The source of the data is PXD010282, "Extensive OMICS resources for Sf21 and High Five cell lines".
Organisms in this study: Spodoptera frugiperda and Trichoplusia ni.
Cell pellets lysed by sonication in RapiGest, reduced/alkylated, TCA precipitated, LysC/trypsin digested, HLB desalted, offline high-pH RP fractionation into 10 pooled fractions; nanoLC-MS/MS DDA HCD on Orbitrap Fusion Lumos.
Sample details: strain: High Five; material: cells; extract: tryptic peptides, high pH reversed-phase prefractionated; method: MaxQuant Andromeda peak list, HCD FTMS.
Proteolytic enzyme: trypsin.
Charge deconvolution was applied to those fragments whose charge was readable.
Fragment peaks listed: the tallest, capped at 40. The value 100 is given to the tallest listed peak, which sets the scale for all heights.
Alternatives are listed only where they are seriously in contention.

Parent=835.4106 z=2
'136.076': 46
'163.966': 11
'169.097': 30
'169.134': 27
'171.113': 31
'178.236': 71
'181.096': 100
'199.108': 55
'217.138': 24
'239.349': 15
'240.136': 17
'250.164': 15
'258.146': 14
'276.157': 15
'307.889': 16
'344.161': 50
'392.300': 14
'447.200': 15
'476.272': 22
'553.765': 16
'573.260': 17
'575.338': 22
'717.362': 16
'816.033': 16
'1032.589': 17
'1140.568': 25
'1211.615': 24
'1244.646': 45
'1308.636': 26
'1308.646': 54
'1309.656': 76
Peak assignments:
m/z 276.157: y2
m/z 476.272: y4
m/z 575.338: y5
m/z 1140.568: y10
m/z 1211.615: y11
m/z 1308.646: y12
m/z 199.108: b2
m/z 258.146: y2-H2O
m/z 1244.646: y12-CH4SO
m/z 181.096: b2-H2O
m/z 344.161: b3-H2O
m/z 171.113: a2
m/z 169.097: int(PA)
m/z 136.076: imm Y
m/z 1309.656: y12 isotope
Assignment: PTYPAGFM[+15.9949]DVVSIEK
Est. probability: 99%
Other candidates: -
Modifications: oxidation on M8
Monoisotopic mass: 1668.8069 Da
Precursor mass error: -0.2 ppm
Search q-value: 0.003
Observed mass: 1668.807 Da
Peptide ends: one end was not made by the enzyme
Stretches of unproven order: P1-T2, G6-V10, S12-I13, E14-K15